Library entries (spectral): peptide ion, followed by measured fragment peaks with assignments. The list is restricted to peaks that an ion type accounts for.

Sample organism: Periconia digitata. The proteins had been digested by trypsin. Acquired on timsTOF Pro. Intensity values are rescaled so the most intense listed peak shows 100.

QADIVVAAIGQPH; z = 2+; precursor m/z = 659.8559
315.125 10 b3
364.152 2 y3-NH3
370.204 3 AIGQ internal
381.187 2 y3
399.219 4 ADIV internal
400.214 3 a4
411.191 18 b4-NH3
421.177 5 y4-NH3
428.206 9 b4
438.204 9 y4
509.263 6 b5-H2O
510.247 29 b5-NH3
527.276 16 b5
551.289 29 y5
622.323 48 y6
626.344 4 b6
651.352 17 precursor-NH3++
679.376 14 b7-H2O
693.365 87 y7
697.388 5 b7
750.421 2 b8-H2O
751.397 11 b8-NH3
768.413 3 b8
792.434 100 y8
874.476 3 y9-NH3
881.516 2 b9
891.495 85 y9
938.525 3 b10
1004.577 14 y10
1119.596 18 y11
1190.635 3 y12
Reliability: 99%

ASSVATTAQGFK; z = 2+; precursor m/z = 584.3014
327.163 3 b4-H2O
345.173 2 b4
351.203 8 y3
462.225 3 y4-NH3
479.251 4 y4
550.292 3 y5
633.326 3 y6-H2O
651.346 14 y6
752.390 48 y7
806.410 7 y8-NH3
823.424 100 y8
922.486 15 y9
991.504 6 y10-H2O
1009.519 14 y10
Reliability: 99%

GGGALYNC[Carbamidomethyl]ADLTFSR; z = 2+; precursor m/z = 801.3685
243.104 9 b4
328.196 18 a5
356.189 24 b5
409.216 14 y3
491.256 23 a6
501.240 6 b6-H2O
510.261 29 y4
519.251 31 b6
615.274 4 y10-NH3++
616.265 16 b7-NH3
623.345 21 y5
623.772 12 y10++
633.299 12 b7
738.371 32 y6
776.297 8 b8-NH3
792.364 11 precursor-H2O++
809.412 42 y7
847.334 3 b9-NH3
864.367 7 b9
962.374 5 b10-NH3
969.442 58 y8
979.390 8 b10
1066.463 5 y9-NH3
1083.482 100 y9
1092.472 9 b11
1193.511 4 b12
1229.525 4 y10-NH3
1246.544 65 y10
1359.625 57 y11
1430.644 11 y12
1487.690 12 y13
Reliability: 99%